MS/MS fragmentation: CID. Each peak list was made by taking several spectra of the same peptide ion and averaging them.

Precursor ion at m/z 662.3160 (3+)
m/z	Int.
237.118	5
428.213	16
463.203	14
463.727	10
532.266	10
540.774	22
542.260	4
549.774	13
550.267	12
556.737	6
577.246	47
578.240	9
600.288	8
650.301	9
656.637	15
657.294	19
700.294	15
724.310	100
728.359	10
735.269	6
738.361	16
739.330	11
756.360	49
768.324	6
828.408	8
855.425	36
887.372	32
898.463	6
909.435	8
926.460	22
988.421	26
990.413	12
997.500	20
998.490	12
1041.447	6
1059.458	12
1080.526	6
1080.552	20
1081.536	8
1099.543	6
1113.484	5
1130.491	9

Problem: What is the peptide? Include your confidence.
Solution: QYHLDVVAATYFNC(+57.02)QR
Match probability: 0.99

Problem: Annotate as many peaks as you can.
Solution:
463.203,y3
577.246,y4
724.310,y5
887.372,y6
988.421,y7
1059.458,y8
1130.491,y9
542.260,b4
657.294,b5
756.360,b6
855.425,b7
428.213,b7^2+
926.460,b8
463.727,b8^2+
997.500,b9
549.774,b10^2+
1041.447,y8-H2O
556.737,y9-H2O^2+
739.330,b6-NH3
909.435,b8-NH3
1080.526,b10-H2O
540.774,b10-H2O^2+
728.359,a6
898.463,a8
656.637,p-NH3^3+
550.267,b10^2+ iso1
578.240,y4 iso1
998.490,b9 iso1
1081.536,b10-H2O iso1

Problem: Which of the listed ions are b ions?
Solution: b4, b5, b6, b7, b8, b9 and b10.

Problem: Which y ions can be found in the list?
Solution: y3, y4, y5, y6, y7, y8 and y9.